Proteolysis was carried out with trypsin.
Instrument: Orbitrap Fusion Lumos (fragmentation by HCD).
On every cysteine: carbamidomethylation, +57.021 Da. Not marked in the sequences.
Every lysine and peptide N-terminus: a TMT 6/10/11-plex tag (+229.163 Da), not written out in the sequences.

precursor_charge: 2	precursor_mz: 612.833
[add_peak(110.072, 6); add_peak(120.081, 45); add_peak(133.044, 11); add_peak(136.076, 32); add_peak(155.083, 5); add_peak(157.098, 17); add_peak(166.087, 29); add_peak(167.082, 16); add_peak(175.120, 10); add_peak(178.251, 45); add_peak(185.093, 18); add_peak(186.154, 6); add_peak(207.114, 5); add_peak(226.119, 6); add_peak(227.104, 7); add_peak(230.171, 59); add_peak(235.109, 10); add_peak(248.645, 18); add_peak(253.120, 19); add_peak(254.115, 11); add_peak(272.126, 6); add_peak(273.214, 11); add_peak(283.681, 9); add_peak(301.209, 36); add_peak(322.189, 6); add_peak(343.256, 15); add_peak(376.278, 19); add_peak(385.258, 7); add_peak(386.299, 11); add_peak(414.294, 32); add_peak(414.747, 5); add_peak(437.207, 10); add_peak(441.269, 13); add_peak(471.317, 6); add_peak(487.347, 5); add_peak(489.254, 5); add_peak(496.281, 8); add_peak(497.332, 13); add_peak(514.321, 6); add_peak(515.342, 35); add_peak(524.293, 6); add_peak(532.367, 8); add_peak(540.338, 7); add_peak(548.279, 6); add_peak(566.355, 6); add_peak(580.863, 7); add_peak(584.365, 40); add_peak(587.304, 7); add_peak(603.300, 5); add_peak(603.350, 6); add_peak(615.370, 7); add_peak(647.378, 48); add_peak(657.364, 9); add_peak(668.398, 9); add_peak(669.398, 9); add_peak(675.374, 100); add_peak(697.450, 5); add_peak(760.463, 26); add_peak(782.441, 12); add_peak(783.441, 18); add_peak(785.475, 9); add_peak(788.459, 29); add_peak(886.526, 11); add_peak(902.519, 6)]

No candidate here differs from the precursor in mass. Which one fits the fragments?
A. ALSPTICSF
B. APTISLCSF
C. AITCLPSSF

The answer is C.

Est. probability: 99%
Matched peaks:
| m/z | ion |
|---|---|
| 120.081 | immonium F |
| 133.044 | immonium C(cam) |
| 166.087 | y1 |
| 230.171 | cleaved tag |
| 235.109 | y2-18 |
| 253.120 | y2 |
| 254.115 | internal-PSS-18 |
| 272.126 | internal-PSS |
| 273.214 | a1 |
| 301.209 | b1 |
| 386.299 | a2 |
| 414.294 | b2 |
| 437.207 | y4 |
| 487.347 | a3 |
| 497.332 | b3-18 |
| 515.342 | b3 |
| 647.378 | a4 |
| 657.364 | b4-18 |
| 675.374 | b4 |
| 760.463 | a5 |
| 788.459 | b5 |